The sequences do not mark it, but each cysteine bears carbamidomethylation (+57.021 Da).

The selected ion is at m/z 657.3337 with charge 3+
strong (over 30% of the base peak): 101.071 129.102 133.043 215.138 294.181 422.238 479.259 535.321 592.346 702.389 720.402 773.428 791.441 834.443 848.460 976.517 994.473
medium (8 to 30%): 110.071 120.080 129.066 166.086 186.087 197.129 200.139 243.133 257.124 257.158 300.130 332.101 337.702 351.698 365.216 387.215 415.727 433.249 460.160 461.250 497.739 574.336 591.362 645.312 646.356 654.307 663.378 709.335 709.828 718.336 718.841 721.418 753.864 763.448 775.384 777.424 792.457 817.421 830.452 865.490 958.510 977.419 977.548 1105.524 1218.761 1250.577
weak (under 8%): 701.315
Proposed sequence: EIVHLQAGQCGNQIGAKF
Assignment confidence: weak, 50%
Other possibilities: EIVHIQAGQCGNQIGAKF [weak, 50%]
The I/L forms fit the peaks equally well.
Peak labels, assuming the first: 166.09 -> y(1), 294.18 -> y(2), 365.22 -> y(3), 422.24 -> y(4), 535.32 -> y(5), 663.38 -> y(6), 777.42 -> y(7), 834.44 -> y(8), 994.47 -> y(9), 497.74 -> y(9) 2+, 1250.58 -> y(12), 243.13 -> b(2), 479.26 -> b(4), 592.35 -> b(5), 720.40 -> b(6), 791.44 -> b(7), 848.46 -> b(8), 976.52 -> b(9), 654.31 -> b(12) 2+, 718.34 -> b(13) 2+, 646.36 -> y(6)-NH3, 817.42 -> y(8)-NH3, 461.25 -> b(4)-H2O, 574.34 -> b(5)-H2O, 702.39 -> b(6)-H2O, 351.70 -> b(6)-H2O 2+, 773.43 -> b(7)-H2O, 387.22 -> b(7)-H2O 2+, 830.45 -> b(8)-H2O, 415.73 -> b(8)-H2O 2+, 958.51 -> b(9)-H2O, 645.31 -> b(12)-H2O 2+, 709.34 -> b(13)-H2O 2+, 709.83 -> b(13)-NH3 2+, 215.14 -> a(2), 763.45 -> a(7), 129.07 -> int(AG), 186.09 -> int(GQ), 200.14 -> int(AK), 257.12 -> int(QAG), 257.16 -> int(GAK), 300.13 -> int(GNQ), 332.10 -> int(CGN), 460.16 -> int(QCGN), 101.07 -> Imm-Q, 110.07 -> Imm-H, 120.08 -> Imm-F, 133.04 -> Imm-C(cam), 718.84 -> b(13) 2+ 13C

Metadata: The sample material stems from Homo sapiens. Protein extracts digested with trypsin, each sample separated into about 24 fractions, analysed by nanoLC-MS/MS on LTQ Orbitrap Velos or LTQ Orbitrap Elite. Fragmentation technique: HCD.